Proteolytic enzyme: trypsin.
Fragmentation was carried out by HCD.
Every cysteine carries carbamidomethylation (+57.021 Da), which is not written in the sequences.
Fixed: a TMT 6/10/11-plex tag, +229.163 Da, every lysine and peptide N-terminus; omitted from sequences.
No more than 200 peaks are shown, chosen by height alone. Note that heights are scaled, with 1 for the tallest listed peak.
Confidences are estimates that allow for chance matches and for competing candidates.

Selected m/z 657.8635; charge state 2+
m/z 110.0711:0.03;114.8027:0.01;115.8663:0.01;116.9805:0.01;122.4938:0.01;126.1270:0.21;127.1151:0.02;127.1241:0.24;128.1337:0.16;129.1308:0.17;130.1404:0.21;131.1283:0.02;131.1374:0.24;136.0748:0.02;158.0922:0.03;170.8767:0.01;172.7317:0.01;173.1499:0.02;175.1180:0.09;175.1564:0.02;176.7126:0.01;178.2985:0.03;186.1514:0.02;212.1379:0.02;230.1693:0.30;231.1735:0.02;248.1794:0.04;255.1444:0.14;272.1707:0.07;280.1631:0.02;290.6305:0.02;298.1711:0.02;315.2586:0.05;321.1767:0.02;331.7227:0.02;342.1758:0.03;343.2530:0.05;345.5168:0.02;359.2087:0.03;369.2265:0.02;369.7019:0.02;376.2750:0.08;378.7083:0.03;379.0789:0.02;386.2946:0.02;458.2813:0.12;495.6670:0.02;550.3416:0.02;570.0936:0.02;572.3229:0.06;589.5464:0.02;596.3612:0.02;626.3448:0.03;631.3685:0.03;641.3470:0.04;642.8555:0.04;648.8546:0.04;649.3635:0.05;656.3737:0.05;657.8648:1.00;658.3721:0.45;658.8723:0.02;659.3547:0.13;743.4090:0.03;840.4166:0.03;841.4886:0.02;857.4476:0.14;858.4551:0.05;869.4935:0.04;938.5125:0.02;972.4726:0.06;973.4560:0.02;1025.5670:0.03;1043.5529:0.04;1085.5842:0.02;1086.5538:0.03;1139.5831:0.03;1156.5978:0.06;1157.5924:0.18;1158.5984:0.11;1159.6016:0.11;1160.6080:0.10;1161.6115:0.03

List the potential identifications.
LDNSPISSPR (secure)

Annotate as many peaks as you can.
126.1270 = reporter; 127.1241 = reporter; 128.1337 = reporter; 129.1308 = reporter; 130.1404 = reporter; 131.1374 = reporter; 158.0922 = y1-NH3; 175.1180 = y1; 230.1693 = intact tag; 231.1735 = intact tag iso1; 255.1444 = y2-NH3; 272.1707 = y2; 280.1631 = y5 2+; 315.2586 = a1; 342.1758 = y3-NH3; 343.2530 = b1; 359.2087 = y3; 458.2813 = b2; 572.3229 = b3; 641.3470 = b4-H2O; 648.8546 = precursor-H2O 2+; 657.8648 = precursor 2+; 658.3721 = precursor 2+ iso1; 658.8723 = precursor 2+ iso2; 743.4090 = y7; 840.4166 = y8-NH3; 857.4476 = y8; 858.4551 = y8 iso1; 869.4935 = b6; 938.5125 = b7-H2O; 972.4726 = y9; 1043.5529 = b8

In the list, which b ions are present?
b1, b2, b3, b6 and b8.

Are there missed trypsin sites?
No missed sites.

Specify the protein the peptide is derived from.
Zinc finger, C3H1-type containing (Zfc3h1, B2RT41, Mus musculus), residues 949 to 958.